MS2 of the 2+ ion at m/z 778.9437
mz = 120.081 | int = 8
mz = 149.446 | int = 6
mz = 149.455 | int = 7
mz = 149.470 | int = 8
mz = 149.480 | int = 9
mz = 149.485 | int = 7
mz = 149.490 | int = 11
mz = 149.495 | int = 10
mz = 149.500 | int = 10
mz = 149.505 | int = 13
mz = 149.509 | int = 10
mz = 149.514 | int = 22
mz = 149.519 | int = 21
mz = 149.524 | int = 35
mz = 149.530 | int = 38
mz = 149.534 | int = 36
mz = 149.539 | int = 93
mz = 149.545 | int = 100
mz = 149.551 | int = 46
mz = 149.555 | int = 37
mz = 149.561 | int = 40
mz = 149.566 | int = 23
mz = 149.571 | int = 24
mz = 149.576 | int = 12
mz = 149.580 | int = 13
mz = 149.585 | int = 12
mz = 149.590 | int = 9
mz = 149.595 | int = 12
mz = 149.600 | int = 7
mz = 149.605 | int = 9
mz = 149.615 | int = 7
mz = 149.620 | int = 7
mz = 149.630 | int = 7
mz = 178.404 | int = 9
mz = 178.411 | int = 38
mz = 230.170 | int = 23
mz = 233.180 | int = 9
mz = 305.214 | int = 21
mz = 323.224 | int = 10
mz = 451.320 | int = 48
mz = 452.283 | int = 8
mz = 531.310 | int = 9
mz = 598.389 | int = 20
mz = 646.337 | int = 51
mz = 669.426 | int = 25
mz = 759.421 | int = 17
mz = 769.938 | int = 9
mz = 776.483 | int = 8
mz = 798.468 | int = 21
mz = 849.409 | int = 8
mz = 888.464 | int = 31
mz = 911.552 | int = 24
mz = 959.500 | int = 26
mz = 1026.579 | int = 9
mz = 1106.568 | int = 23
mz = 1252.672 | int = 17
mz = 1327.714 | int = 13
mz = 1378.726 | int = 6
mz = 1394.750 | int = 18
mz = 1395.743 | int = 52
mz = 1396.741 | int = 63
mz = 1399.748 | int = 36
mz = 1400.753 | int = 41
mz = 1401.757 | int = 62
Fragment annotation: 451.320 -> y1 | 598.389 -> y2 | 669.426 -> y3 | 798.468 -> y4 | 911.552 -> y5 | 1026.579 -> y6 | 531.310 -> b2 | 646.337 -> b3 | 759.421 -> b4 | 888.464 -> b5 | 959.500 -> b6 | 1106.568 -> b7 | 769.938 -> prec-H2O++ | 120.081 -> imm F | 305.214 -> tag ion
Leading candidate: (tmtpro)-PEDIEAFK(tmtpro) 99%
Monoisotopic mass: 1555.8743 Da; Precursor mass error: -0.9 ppm; Matched intensity: 23%; Source protein: Dihydrolipoyllysine-residue acetyltransferase component of pyruvate dehydrogenase complex, mitochondrial (DLAT, P10515); Organism: Homo sapiens; Neutral mass: 1555.873 Da; Order not fixed by the main ion series: P1-E2

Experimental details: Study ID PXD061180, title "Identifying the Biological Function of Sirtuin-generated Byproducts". Sample source (organism): Homo sapiens. Enzyme: trypsin. Acquisition details: instrument Orbitrap Fusion Lumos, fragmentation HCD.